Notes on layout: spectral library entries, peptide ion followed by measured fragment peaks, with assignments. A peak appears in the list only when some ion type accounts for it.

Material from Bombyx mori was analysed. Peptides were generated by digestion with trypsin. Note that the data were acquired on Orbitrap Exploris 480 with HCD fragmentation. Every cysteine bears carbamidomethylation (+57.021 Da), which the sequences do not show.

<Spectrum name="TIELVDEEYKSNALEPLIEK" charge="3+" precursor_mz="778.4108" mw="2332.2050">
<mz_array>183.150 187.145 197.129 211.145 215.139 243.133 258.145 276.156 344.184 374.121 389.241 453.273 599.378 728.422 889.451 938.981 995.528 1060.052 1113.620 1241.714 1404.789</mz_array>
<intensity_array>0.05 1.00 0.05 0.07 0.36 0.10 0.07 0.07 0.15 0.06 0.07 0.04 0.24 0.05 0.06 0.06 0.04 0.07 0.12 0.05 0.04</intensity_array>
<assignment>"int. PL-CO" "a2" "b2-H2O" "int. PL" "b2" "int. IE" "y2-H2O" "y2" "b3" "int. DEE" "y3" "int. LEPL" "y5" "y6" "y15²⁺" "y16²⁺" "y17²⁺" "y18²⁺" "y10" "y11" "y12"</assignment>
</Spectrum>
Chance of being right: 0.99

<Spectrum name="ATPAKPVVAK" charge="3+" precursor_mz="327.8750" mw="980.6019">
<mz_array>129.103 130.087 145.097 147.113 173.092 200.140 218.150 270.514 296.198 297.193 317.219 367.235 405.267 513.341 641.436 712.474</mz_array>
<intensity_array>1.00 0.23 0.62 0.40 0.33 0.20 0.24 0.21 0.15 0.11 0.17 0.09 0.20 0.45 0.14 0.17</intensity_array>
<assignment>"y1-H2O" "y1-NH3" "a2" "y1" "b2" "y2-H2O" "y2" "y8³⁺" "int. PVV" "int. PAK" "y3" "int. PVVA" "y8²⁺" "y5" "y6" "y7"</assignment>
</Spectrum>
Chance of being right: 0.99

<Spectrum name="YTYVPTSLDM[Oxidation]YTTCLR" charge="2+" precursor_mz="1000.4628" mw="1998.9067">
<mz_array>171.113 175.120 199.108 235.145 237.124 247.108 263.139 265.119 364.187 410.172 428.183 499.257 514.254 527.252 549.284 650.330 705.341 737.341 813.394 896.432 960.432 1011.457 1075.458 1124.543 1188.547 1211.584 1275.566 1312.621 1376.623 1409.678 1455.666 1473.676</mz_array>
<intensity_array>0.06 0.06 0.06 0.23 0.14 0.41 0.04 0.30 0.05 0.93 0.28 0.12 0.05 0.05 0.06 0.08 0.05 0.25 0.07 0.12 0.11 0.09 0.12 0.05 0.05 0.08 0.11 0.05 0.07 1.00 0.06 0.87</intensity_array>
<assignment>"int. PT-CO" "y1" "int. PT" "int. YV-CO" "a2" "b2-H2O" "int. YV" "b2" "int. TYV" "b3-H2O" "b3" "a4" "int. PTSLD" "b4" "y4" "y5" "y12-CH4SO²⁺" "y12²⁺" "y6" "y7-CH4SO" "y7" "y8-CH4SO" "y8" "y9-CH4SO" "y9" "y10-CH4SO" "y10" "y11-CH4SO" "y11" "y12-CH4SO" "y12-H2O" "y12"</assignment>
</Spectrum>
Chance of being right: 0.99